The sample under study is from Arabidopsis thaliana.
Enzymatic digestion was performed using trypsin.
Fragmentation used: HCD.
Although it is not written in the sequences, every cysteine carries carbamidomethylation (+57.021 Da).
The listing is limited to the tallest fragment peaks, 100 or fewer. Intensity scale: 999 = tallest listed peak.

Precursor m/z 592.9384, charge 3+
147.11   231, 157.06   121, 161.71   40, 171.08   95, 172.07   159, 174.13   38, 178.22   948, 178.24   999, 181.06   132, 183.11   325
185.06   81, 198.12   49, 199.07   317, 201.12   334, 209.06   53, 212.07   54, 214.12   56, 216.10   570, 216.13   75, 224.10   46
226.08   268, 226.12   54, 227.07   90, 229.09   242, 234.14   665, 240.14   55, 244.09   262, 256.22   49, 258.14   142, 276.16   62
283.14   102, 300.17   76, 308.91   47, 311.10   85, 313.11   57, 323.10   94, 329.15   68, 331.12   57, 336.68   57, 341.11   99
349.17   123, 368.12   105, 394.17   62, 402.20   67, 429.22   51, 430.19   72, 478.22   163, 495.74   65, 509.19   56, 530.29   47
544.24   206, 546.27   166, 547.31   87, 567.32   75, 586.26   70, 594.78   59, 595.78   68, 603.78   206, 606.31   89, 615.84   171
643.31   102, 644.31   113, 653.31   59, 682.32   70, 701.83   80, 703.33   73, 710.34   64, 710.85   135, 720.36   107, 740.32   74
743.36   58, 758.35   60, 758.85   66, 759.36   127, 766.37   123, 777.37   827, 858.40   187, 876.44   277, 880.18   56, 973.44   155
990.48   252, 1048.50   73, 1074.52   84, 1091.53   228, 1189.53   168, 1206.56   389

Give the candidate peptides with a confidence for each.
NENGGVDTNVGNKEDSK
Assignment confidence: 0.99

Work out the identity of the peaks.
147.11 -> y1, 234.14 -> y2, 349.17 -> y3, 478.22 -> y4, 606.31 -> y5, 720.36 -> y6, 777.37 -> y7, 876.44 -> y8, 990.48 -> y9, 495.74 -> y9++, 1091.53 -> y10, 546.27 -> y10++, 1206.56 -> y11, 603.78 -> y11++, 653.31 -> y12++, 710.34 -> y14++, 244.09 -> b2, 216.13 -> y2-H2O, 703.33 -> y6-NH3, 759.36 -> y7-H2O, 1074.52 -> y10-NH3, 1189.53 -> y11-NH3, 594.78 -> y11-H2O++, 644.31 -> y12-H2O++, 701.83 -> y14-NH3++, 758.35 -> y15-H2O++, 758.85 -> y15-NH3++, 226.08 -> b2-H2O, 227.07 -> b2-NH3, 341.11 -> b3-NH3, 216.10 -> a2, 172.07 -> internal NG, 214.12 -> internal NV, 229.09 -> internal NGG, 240.14 -> internal KE-H2O, 258.14 -> internal KE, 300.17 -> internal GNK, 313.11 -> internal DTN-H2O, 331.12 -> internal DTN, 430.19 -> internal VDTN

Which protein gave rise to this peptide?
Transmembrane protein, putative (DUF1216) (At3g28770, Q9LH98), residues 843 to 859; the same sequence is also encoded elsewhere (other genes: 3).

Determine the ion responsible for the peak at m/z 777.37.
m/z 777.37 is labelled y7, which refers to the last 7 residues (GNKEDSK), charge 1+.

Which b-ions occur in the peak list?
b2.

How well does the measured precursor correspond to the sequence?
With a calculated m/z of 592.9380, the error comes to +0.7 ppm.